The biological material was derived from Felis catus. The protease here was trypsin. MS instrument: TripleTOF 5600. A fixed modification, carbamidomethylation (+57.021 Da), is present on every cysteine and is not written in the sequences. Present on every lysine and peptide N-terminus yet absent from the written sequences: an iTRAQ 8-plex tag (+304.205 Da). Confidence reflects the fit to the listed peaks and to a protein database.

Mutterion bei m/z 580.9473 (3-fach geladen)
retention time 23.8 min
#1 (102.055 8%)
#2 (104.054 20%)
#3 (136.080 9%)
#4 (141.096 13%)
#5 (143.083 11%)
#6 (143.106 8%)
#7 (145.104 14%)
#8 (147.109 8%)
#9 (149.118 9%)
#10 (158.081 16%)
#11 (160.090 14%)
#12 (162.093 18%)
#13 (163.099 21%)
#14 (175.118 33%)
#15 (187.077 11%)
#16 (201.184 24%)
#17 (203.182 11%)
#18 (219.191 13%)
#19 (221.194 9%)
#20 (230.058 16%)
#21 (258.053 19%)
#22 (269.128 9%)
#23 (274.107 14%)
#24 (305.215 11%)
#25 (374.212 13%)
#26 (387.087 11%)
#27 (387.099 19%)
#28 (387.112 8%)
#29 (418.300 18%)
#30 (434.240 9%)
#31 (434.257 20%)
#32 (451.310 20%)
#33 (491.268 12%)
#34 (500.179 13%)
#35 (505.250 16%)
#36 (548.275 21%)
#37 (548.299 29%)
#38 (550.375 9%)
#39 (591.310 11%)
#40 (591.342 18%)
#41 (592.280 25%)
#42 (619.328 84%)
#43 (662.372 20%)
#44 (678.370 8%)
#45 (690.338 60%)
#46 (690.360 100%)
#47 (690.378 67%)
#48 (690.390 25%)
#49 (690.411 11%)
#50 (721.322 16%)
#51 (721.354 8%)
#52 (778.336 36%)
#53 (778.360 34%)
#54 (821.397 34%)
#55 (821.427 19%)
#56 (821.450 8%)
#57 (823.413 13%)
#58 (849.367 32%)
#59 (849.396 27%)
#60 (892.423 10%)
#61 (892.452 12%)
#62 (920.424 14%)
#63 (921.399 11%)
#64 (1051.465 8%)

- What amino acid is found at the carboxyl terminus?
  It is arginine (R).

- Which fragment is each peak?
  175.118 = y1+ | 374.212 = y3+ | 505.250 = y4+ | 592.280 = y5+ | 721.322 = y6+ | 778.360 = y7+ | 849.396 = y8+ | 920.424 = y9+ | 1051.465 = y10+ | 434.257 = b1+ | 491.268 = b2+ | 548.299 = b3+ | 619.328 = b4+ | 690.378 = b5+ | 821.427 = b6+ | 892.452 = b7+ | 591.342 = a4+ | 102.055 = immonium E | 104.054 = immonium M | 305.215 = cleaved tag

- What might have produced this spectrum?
  EGGAAMAAGESMAQR, probability 99%

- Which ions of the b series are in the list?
  b1, b2, b3, b4, b5, b6 and b7.

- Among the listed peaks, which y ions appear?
  y1, y3, y4, y5, y6, y7, y8, y9 and y10.